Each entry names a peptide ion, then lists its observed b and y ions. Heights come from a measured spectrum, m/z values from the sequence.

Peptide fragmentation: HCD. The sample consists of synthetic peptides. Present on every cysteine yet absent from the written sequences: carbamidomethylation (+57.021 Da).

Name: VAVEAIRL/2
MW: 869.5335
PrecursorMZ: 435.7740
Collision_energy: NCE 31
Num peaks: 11
171.113 579 b2
270.181 50 b3
288.203 80 y2
350.721 20 y6++
386.240 10 y7++
399.224 10 b4
401.287 90 y3
472.324 609 y4
601.367 999 y5
700.435 979 y6
771.472 609 y7

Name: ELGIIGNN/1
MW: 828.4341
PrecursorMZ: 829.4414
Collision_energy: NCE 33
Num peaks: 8
133.061 120 y1
243.134 220 b2
247.104 300 y2
300.155 999 b3
304.125 260 y3
413.239 689 b4
417.209 490 y4
526.324 80 b5

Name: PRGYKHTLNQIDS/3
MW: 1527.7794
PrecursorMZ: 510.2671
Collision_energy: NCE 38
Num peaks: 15
106.050 999 y1
221.077 639 y2
254.161 180 b2
370.204 40 b6++
420.727 240 b7++
474.246 160 b4
477.269 450 b8++
534.291 609 b9++
598.320 789 b10++
602.341 350 b5
654.862 70 b11++
712.376 70 b12++
716.371 60 y12++
739.400 130 b6
953.532 80 b8

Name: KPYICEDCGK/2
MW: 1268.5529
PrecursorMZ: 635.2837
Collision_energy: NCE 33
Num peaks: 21
147.113 190 y1
204.134 250 y2
226.155 370 b2
364.165 819 y3
389.218 150 b3
441.178 20 y7++
453.705 10 b7++
479.192 230 y4
502.302 180 b4
522.710 30 y8++
571.236 659 y9++
608.234 200 y5
662.333 40 b5
768.265 739 y6
791.376 70 b6
881.349 639 y7
906.403 260 b7
1044.412 679 y8
1066.433 50 b8
1123.455 130 b9
1141.465 999 y9

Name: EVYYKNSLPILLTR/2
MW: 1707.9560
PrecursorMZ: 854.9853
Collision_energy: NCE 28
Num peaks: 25
175.119 70 y1
229.118 220 b2
276.167 120 y2
389.251 100 y3
392.182 420 b3
502.335 70 y4
555.245 100 b4
577.866 310 y10++
615.419 10 y5
659.398 300 y11++
683.340 50 b5
712.472 819 y6
740.930 549 y12++
790.464 80 y13++
797.383 120 b6
825.556 200 y7
884.415 60 b7
912.588 420 y8
997.499 110 b8
1026.631 999 y9
1154.726 390 y10
1207.636 10 b10
1317.789 170 y11
1320.720 10 b11
1480.852 40 y12

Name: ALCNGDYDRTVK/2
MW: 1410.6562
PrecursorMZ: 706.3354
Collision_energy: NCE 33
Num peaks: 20
147.113 440 y1
185.128 320 b2
246.181 70 y2
345.159 280 b3
347.229 50 y3
459.202 60 b4
477.238 70 y8++
503.330 310 y4
534.259 110 y9++
614.275 999 y10++
618.357 120 y5
631.250 70 b6
670.817 310 y11++
781.420 440 y6
896.447 140 y7
953.469 529 y8
1065.442 60 b9
1067.512 829 y9
1227.542 569 y10
1265.558 190 b11